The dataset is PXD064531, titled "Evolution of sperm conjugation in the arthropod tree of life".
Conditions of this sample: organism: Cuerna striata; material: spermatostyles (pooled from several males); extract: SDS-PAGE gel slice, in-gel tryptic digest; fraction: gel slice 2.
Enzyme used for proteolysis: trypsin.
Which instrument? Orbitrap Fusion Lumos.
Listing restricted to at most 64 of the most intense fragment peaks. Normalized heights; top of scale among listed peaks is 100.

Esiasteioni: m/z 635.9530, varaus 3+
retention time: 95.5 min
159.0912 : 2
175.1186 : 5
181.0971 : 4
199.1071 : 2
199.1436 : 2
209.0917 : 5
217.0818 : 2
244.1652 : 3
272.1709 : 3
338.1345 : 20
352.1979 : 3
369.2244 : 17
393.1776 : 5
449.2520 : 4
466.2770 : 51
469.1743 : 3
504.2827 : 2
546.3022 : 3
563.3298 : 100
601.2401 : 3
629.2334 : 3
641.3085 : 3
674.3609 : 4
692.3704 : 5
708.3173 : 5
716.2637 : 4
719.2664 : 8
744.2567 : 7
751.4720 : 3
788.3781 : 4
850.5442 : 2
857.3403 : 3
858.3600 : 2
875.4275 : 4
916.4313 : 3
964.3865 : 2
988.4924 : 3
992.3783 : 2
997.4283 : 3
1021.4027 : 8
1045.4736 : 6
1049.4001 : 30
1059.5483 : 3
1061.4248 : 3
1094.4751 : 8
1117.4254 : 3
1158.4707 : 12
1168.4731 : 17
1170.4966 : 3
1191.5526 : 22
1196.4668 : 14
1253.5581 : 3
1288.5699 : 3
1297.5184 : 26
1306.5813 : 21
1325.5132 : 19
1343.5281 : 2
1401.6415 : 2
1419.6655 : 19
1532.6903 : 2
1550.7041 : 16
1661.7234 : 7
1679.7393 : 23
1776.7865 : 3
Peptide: EPEMIDWSGFEPPPPR + a sodium ion in place of a proton (+21.982 Da) (site open), probability 90%
Protein match: Uncharacterized protein (g.33582, A0A1B6FRK8)
Observed mass: 1904.837 Da
Interpreted peaks:
immonium W: 159.0912
y(1): 175.1186
a(2): 199.1071
b(2)-H2O: 209.0917
y(2): 272.1709
b(3)-H2O: 338.1345
y(3)-NH3: 352.1979
y(3): 369.2244
y(4)-NH3: 449.2520
y(4): 466.2770
b(4)-H2O: 469.1743
y(5)-NH3: 546.3022
y(5): 563.3298
y(6)-H2O: 674.3609
y(6): 692.3704
b(6)-H2O: 719.2664
b(8)-H2O: 992.3783
b(9)-H2O: 1049.4001
b(10)-H2O: 1196.4668
y(11)-H2O: 1288.5699
y(11): 1306.5813
b(11)-H2O: 1325.5132
b(11): 1343.5281
y(12)-H2O: 1401.6415
y(12): 1419.6655
y(13)-H2O: 1532.6903
y(13): 1550.7041
y(14)-H2O: 1661.7234
y(14): 1679.7393
y(15): 1776.7865